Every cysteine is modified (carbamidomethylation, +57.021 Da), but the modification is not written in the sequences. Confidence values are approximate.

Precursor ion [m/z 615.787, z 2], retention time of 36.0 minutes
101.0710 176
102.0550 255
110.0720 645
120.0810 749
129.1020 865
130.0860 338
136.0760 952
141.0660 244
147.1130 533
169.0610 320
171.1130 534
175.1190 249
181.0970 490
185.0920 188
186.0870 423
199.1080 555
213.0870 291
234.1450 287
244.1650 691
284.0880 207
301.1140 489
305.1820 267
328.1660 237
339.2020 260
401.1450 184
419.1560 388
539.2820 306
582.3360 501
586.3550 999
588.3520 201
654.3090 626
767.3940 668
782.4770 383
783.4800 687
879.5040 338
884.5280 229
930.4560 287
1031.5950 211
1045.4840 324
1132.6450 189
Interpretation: ANDYLDSFASK
Probability correct: 0.99
Molecular formula: C54H79N13O20
Monoisotopic mass: 1229.5564 Da
Matched intensity: 46%
Bond coverage: 8 of 10
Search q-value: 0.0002
Precursor neutral mass: 1229.559 Da
Marked peaks:
101.0710 176 unassigned
102.0550 255 unassigned
110.0720 645 unassigned
120.0810 749 imm(F)
129.1020 865 y1-H2O
130.0860 338 y1-NH3
136.0760 952 imm(Y)
141.0660 244 unassigned
147.1130 533 y1
169.0610 320 b2-NH3
171.1130 534 unassigned
175.1190 249 unassigned
181.0970 490 unassigned
185.0920 188 unassigned
186.0870 423 b2
199.1080 555 unassigned
213.0870 291 unassigned
234.1450 287 y2
244.1650 691 unassigned
284.0880 207 b3-NH3
301.1140 489 b3
305.1820 267 y3
328.1660 237 unassigned
339.2020 260 unassigned
401.1450 184 unassigned
419.1560 388 unassigned
539.2820 306 y5
582.3360 501 unassigned
586.3550 999 unassigned
588.3520 201 unassigned
654.3090 626 y6
767.3940 668 y7
782.4770 383 unassigned
783.4800 687 unassigned
879.5040 338 unassigned
884.5280 229 unassigned
930.4560 287 y8
1031.5950 211 unassigned
1045.4840 324 y9
1132.6450 189 unassigned

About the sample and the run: Digestion: trypsin. Acquired on Q Exactive HF-X.